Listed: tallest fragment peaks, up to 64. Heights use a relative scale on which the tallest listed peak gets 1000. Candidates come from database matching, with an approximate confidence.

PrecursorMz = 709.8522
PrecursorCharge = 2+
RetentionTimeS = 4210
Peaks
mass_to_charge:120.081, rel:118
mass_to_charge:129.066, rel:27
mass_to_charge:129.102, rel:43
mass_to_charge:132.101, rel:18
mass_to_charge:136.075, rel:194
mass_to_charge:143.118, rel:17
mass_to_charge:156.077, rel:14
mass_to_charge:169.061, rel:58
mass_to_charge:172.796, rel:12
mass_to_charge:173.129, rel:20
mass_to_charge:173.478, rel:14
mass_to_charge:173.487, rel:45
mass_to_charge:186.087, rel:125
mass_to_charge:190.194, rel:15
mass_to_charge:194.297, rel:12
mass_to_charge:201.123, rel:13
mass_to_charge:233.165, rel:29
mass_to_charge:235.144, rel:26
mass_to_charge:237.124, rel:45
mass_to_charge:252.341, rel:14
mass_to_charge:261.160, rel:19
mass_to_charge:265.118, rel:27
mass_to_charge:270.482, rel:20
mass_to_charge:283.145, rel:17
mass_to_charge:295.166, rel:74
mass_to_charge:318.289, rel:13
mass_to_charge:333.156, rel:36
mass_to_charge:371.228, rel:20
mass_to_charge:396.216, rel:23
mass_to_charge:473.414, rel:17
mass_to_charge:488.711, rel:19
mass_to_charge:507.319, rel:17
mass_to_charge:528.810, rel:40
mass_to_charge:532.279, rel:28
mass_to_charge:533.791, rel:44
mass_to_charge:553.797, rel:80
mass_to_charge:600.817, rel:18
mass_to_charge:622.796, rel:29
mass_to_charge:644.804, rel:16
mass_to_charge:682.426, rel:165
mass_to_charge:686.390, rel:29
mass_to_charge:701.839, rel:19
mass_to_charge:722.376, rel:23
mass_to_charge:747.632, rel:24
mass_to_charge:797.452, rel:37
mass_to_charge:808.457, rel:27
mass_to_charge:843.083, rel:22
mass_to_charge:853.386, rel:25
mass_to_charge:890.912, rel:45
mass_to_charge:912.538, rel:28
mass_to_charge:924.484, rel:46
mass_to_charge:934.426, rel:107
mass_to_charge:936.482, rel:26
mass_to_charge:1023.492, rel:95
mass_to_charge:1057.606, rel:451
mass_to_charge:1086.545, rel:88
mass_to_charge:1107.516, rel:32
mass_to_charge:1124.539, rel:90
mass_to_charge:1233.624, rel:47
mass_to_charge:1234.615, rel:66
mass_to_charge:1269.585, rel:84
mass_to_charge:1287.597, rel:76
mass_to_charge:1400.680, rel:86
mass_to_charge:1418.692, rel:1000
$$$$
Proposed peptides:
  GQFYDNKGITYL - secure, 99%
Calculated monoisotopic mass: 1417.6878 Da
Precursor error: +1.5 ppm
Share of listed intensity explained: 53%
Protein's organism: Homo sapiens
Precursor neutral mass: 1417.690 Da
Residues whose order the peaks leave open: G1-Q2, Y4-D5, N6-K7, G8-I9
Identified fragments: {"132.101": "y1", "295.166": "y2", "396.216": "y3", "808.457": "y7", "1086.545": "y9", "1233.624": "y10", "186.087": "b2", "333.156": "b3", "853.386": "b7", "1023.492": "b9", "1124.539": "b10", "1287.597": "b11", "169.061": "b2-17", "1107.516": "b10-17", "1269.585": "b11-18", "1418.692": "p", "120.081": "immonium F", "136.075": "immonium Y"}

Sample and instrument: This sample is of Homo sapiens origin. The sample: run type: fraction series; strain: SK-N-MC expressing HLA-A*02:01; material: cells; health: Ewing sarcoma; treatment: untreated; extract: HLA class I peptides (bb7.2 immunoprecipitation); fraction: 3. No digest: the peptides were measured without adding a protease. Measured on Orbitrap Fusion.